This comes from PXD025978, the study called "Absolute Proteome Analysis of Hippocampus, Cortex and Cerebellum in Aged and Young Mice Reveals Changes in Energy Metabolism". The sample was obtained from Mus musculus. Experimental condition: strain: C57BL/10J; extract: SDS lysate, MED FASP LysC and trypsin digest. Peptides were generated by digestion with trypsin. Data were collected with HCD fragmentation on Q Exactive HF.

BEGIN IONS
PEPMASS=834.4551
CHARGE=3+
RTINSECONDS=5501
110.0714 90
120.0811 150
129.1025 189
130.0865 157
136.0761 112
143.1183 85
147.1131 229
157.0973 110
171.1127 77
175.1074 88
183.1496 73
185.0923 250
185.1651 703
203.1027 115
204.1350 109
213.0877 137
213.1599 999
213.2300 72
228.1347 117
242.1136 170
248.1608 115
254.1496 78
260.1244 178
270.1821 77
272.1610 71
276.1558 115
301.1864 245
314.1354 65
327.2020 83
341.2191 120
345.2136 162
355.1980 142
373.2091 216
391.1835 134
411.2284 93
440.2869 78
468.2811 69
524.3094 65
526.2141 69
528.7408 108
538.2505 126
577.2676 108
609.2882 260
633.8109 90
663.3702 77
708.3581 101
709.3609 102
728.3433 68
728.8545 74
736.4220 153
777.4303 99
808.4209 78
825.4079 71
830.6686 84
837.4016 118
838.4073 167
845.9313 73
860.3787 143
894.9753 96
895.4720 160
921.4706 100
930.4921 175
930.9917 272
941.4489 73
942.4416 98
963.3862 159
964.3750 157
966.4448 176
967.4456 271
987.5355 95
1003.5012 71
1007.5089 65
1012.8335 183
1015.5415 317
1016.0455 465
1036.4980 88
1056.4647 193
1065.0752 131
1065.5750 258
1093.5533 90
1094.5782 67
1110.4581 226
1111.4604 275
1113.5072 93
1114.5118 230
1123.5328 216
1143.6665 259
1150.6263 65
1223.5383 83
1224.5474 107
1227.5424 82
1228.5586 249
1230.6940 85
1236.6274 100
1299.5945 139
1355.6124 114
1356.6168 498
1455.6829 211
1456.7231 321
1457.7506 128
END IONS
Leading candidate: TTGLVGLAVCDTPHERLTILYTK (confidence 99%)
Elemental formula: C111H185N29O34S; Monoisotopic mass: 2500.3359 Da; Error: +3.0 ppm; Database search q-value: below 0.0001; Protein match: NADH dehydrogenase [ubiquinone] 1 alpha subcomplex subunit 5 (Ndufa5, Q9CPP6); Taxon: Mus musculus; Neutral mass: 2500.343 Da; Order not shown by the fragments: G6-L7, V9-D11, T12-I19
Annotation: imm H 110.07; y1-H2O+ 129.10; y1-NH3+ 130.09; imm Y 136.08; y1+ 147.11; a2+ 175.11; b2-H2O+ 185.09; b2+ 203.10; b3-H2O+ 242.11; y2+ 248.16; b3+ 260.12; a4+ 345.21; b4-H2O+ 355.20; b4+ 373.21; y3+ 411.23; y4+ 524.31; y12++ 736.42; y15++ 894.98; y15++ M+1 895.47; y16++ 930.49; y16++ M+1 930.99; y18++ 1015.54; y18++ M+1 1016.05; y19++ 1065.08; y19++ M+1 1065.58
Probably mixed in: VLVGANFEEVAFDEK/2 at m/z 833.92, with b2+ 213.16; y2+ 276.16; y3+ 391.18; b5+ 440.29; y4+ 538.25; y5+ 609.29; y6+ 708.36; y7+ 837.40; y8+ 966.44; y9+ 1113.51; y12+ 1355.61